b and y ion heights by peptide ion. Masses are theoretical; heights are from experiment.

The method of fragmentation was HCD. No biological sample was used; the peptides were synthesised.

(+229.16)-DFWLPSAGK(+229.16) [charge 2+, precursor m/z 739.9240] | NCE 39
344.7132	3	y5++
345.1971	66	b1
376.2757	13	y1
433.2972	21	y2
492.2656	59	b2
504.3343	15	y3
591.3663	11	y4
678.3448	57	b3
688.4191	100	y5
791.4290	28	b4
801.5032	14	y6
975.5137	2	b6
987.5825	4	y7
1046.5509	1	b7
1134.6509	3	y8

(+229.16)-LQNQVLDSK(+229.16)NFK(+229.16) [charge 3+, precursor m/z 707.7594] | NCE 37
343.2543	34	b1
376.2757	20	y1
471.3128	22	b2
497.8261	5	y4++
523.3442	13	y2
541.3422	100	y5++
585.3558	13	b3
598.8556	10	y6++
637.3871	16	y3
655.3976	12	y7++
704.9318	9	y8++
713.4144	24	b4
742.9455	5	b9++
768.9611	5	y9++
799.9670	8	b10++
812.4828	16	b5
825.9826	11	y10++
873.5012	5	b11++
890.0119	12	y11++
925.5668	16	b6
994.6450	2	y4
1040.5938	33	b7
1081.6770	8	y5
1127.6259	2	b8
1196.7040	7	y6
1309.7880	7	y7
1408.8564	2	y8

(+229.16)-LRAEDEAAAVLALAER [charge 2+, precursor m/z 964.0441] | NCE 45
175.1190	83	y1
304.1616	7	y2
343.2543	37	b1
375.1987	7	y3
488.2827	5	y4
499.3554	10	b2
543.2931	81	b8++
559.3198	8	y5
578.8116	100	b9++
628.3458	25	b10++
672.4039	6	y6
684.8879	4	b11++
699.4351	15	b4
720.4064	2	b12++
771.4723	3	y7
814.4620	41	b5
842.5094	5	y8
913.5466	5	y9
943.5046	14	b6
984.5837	9	y10
1014.5417	12	b7
1085.5789	19	b8
1113.6262	22	y11
1156.6160	41	b9
1228.6532	12	y12
1255.6843	15	b10
1357.6958	3	y13
1368.7684	4	b11
1428.7329	8	y14
1439.8055	3	b12

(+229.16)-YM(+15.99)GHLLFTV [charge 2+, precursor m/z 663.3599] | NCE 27
219.1339	10	y2
366.2024	8	y3
367.6783	22	b4++
424.2203	76	b5++
479.2864	2	y4
480.7624	100	b6++
554.2966	70	b7++
592.3705	1	y5
604.8204	32	b8++
734.3493	11	b4
847.4333	12	b5
960.5175	12	b6
1107.5858	2	b7

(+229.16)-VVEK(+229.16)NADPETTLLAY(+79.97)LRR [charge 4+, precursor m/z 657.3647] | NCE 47
175.1190	19	y1
329.2386	16	b1
331.2201	2	y2
379.6891	3	y5++
428.3070	10	b2
436.2311	3	y6++
444.3041	3	y3
457.8074	12	b4++
514.8289	18	b5++
550.3474	11	b6++
557.3496	8	b3
607.8609	100	b7++
656.3873	2	b8++
687.3338	4	y4
720.9086	7	b9++
758.3709	11	y5
771.4324	1	b10++
871.4550	8	y6
984.5390	3	y7
1085.5867	2	y8
1214.7145	2	b7

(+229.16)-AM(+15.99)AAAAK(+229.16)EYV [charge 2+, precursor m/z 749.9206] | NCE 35
301.2073	100	b1
448.2427	20	b2
519.2798	18	b3
545.3282	24	b7++
590.3170	18	b4
609.8495	48	b8++
661.3541	18	b5
691.3812	32	b9++
732.3912	15	b6
767.4501	36	y4
838.4872	42	y5
909.5243	39	y6
980.5614	48	y7
1051.5985	45	y8
1198.6339	6	y9

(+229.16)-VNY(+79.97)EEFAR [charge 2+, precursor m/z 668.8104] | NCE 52
175.1190	100	y1
246.1561	21	y2
329.2386	45	b1
393.2245	21	y3
443.2816	68	b2
522.2671	11	y4
651.3097	2	y5
686.3112	17	b3
815.3538	13	b4
944.3964	3	b5

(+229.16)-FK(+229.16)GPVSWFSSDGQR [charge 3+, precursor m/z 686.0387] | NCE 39
175.1190	25	y1
303.1775	2	y2
360.1990	100	y3
367.7519	8	b2++
377.2386	10	b1
396.2626	20	b3++
444.7890	5	b4++
475.2259	3	y4
494.3232	32	b5++
537.8392	44	b6++
562.2579	6	y5
630.8789	21	b7++
649.2900	17	y6
704.4131	13	b8++
734.4965	3	b2
747.9291	8	b9++
791.5180	2	b3
796.3584	16	y7
840.4388	8	y13++
848.9586	19	b11++
877.4693	3	b12++
941.4986	4	b13++
982.4377	7	y8
987.6392	3	b5
1069.4697	12	y9
1074.6711	3	b6
1168.5382	2	y10
1265.5909	2	y11
1322.6124	4	y12

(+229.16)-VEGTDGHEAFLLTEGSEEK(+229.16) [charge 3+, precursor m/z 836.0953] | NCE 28
329.2386	1	b1
376.2757	12	y1
458.2812	1	b2
463.2325	15	b7++
504.7560	1	y7++
505.3183	13	y2
527.7538	43	b8++
561.2980	1	y8++
563.2723	85	b9++
634.3609	9	y3
636.8065	100	b10++
693.3486	78	b11++
721.3929	16	y4
731.3773	8	b5
749.8906	29	b12++
778.4144	51	y5
788.3987	5	b6
791.4141	25	y12++
800.4144	11	b13++
864.9357	10	b14++
893.4465	8	b15++
907.4570	27	y6
925.4577	4	b7
936.9625	5	b16++
1001.4838	3	b17++
1008.5047	45	y7
1054.5002	2	b8
1066.0051	2	b18++
1121.5887	29	y8
1125.5374	2	b9
1234.6729	10	y9
1272.6058	2	b10
1381.7412	5	y10
1385.6898	1	b11
1452.7783	2	y11

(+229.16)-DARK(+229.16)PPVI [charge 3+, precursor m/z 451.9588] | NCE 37
132.1019	7	y1
231.1703	5	y2
286.6713	10	b3++
328.2231	12	y3
345.1971	88	b1
416.2343	7	b2
425.2758	41	y4
465.3003	12	b4++
469.8211	2	y6++
505.3396	100	y7++
562.3530	2	b6++
572.3354	7	b3

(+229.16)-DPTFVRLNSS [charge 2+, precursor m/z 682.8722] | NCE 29
193.0819	3	y2
307.1248	1	y3
345.1971	100	b1
442.2499	1	b2
473.2714	11	b6++
510.7773	1	y9++
529.8134	2	b7++
543.2976	4	b3
576.3100	2	y5
586.8349	7	b8++
630.3509	12	b9++
675.3784	3	y6
690.3660	12	b4
789.4344	6	b5
822.4468	2	y7
1020.5472	53	y9

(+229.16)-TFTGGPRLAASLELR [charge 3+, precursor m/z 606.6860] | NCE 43
175.1190	80	y1
288.2030	100	y2
331.2179	20	b1
417.2456	5	y3
473.7690	13	b7++
478.2863	15	b2
530.3297	8	y4
563.3406	3	y10++
565.8296	7	b9++
579.3340	15	b3
591.8513	2	y11++
601.3481	14	b10++
617.3617	16	y5
620.3621	5	y12++
636.3555	29	b4
644.8642	39	b11++
670.8859	4	y13++
688.3988	25	y6
693.3769	37	b5
701.4062	15	b12++
744.4201	8	y14++
759.4359	31	y7
765.9275	19	b13++
790.4297	2	b6
822.4695	5	b14++
872.5200	18	y8
1201.6891	1	b10
1288.7211	1	b11

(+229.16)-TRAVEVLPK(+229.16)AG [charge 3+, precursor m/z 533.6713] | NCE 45
147.0764	4	y2
244.1631	22	b2++
279.6817	7	b3++
301.1972	8	y4++
329.2159	5	b4++
331.2179	4	b1
393.7372	100	b5++
443.2714	29	b6++
487.3190	7	b2
499.8134	15	b7++
504.3343	33	y3
558.3561	4	b3
601.3871	96	y4
657.4245	5	b4
714.4711	11	y5
786.4671	61	b5
885.5355	22	b6
998.6196	12	b7
1112.6876	12	y9